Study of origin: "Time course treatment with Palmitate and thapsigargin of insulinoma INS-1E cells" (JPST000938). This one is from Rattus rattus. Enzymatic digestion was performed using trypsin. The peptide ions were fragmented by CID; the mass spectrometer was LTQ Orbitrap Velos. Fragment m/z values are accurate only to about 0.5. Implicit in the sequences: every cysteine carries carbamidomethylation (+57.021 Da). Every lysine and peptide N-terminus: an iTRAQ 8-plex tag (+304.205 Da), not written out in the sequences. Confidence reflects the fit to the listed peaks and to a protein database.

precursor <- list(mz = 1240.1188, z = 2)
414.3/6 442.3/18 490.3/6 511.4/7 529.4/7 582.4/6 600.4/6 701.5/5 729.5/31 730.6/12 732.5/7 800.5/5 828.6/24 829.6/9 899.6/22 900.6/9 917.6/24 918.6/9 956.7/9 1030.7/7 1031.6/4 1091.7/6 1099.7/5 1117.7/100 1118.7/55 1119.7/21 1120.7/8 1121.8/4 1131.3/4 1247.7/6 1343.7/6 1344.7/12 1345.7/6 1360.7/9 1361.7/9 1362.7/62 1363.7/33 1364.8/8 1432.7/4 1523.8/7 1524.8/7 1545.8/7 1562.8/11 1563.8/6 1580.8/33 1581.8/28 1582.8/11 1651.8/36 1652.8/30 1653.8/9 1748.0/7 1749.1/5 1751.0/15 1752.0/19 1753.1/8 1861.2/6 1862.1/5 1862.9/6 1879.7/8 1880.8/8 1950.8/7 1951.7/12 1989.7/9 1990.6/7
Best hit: HSAEVAGYQDSIGQLESDLR - 99%
Calculated monoisotopic mass: 2478.2293 Da
Order not shown by the fragments: G13-Q14, S17-R20
Assigned peaks:
414.3/6 [a1] 442.3/18 [b1] 490.3/6 [y4] 511.4/7 [b2-H2O] 529.4/7 [b2] 582.4/6 [b3-H2O] 600.4/6 [b3] 701.5/5 [a4] 729.5/31 [b4] 730.6/12 [b4 M+1] 732.5/7 [y6] 800.5/5 [a5] 828.6/24 [b5] 829.6/9 [b5 M+1] 899.6/22 [b6] 900.6/9 [b6 M+1] 917.6/24 [y8] 918.6/9 [y8 M+1] 956.7/9 [b7] 1030.7/7 [y9] 1031.6/4 [y9 M+1] 1091.7/6 [a8] 1099.7/5 [y10-H2O] 1117.7/100 [y10] 1118.7/55 [y10 M+1] 1119.7/21 [?] 1120.7/8 [?] 1121.8/4 [?] 1131.3/4 [?] 1247.7/6 [b9] 1343.7/6 [y12-NH3] 1344.7/12 [b10-H2O] 1345.7/6 [?] 1360.7/9 [y12] 1361.7/9 [y12 M+1] 1362.7/62 [b10] 1363.7/33 [b10 M+1] 1364.8/8 [?] 1432.7/4 [b11-NH3] 1523.8/7 [y13] 1524.8/7 [y13 M+1] 1545.8/7 [b12-NH3] 1562.8/11 [b12 or y14-H2O] 1563.8/6 [?] 1580.8/33 [y14] 1581.8/28 [y14 M+1] 1582.8/11 [?] 1651.8/36 [y15] 1652.8/30 [y15 M+1] 1653.8/9 [?] 1748.0/7 [b14] 1749.1/5 [b14 M+1] 1751.0/15 [y16] 1752.0/19 [y16 M+1] 1753.1/8 [?] 1861.2/6 [b15] 1862.1/5 [?] 1862.9/6 [?] 1879.7/8 [y17] 1880.8/8 [y17 M+1] 1950.8/7 [?] 1951.7/12 [?] 1989.7/9 [?] 1990.6/7 [?]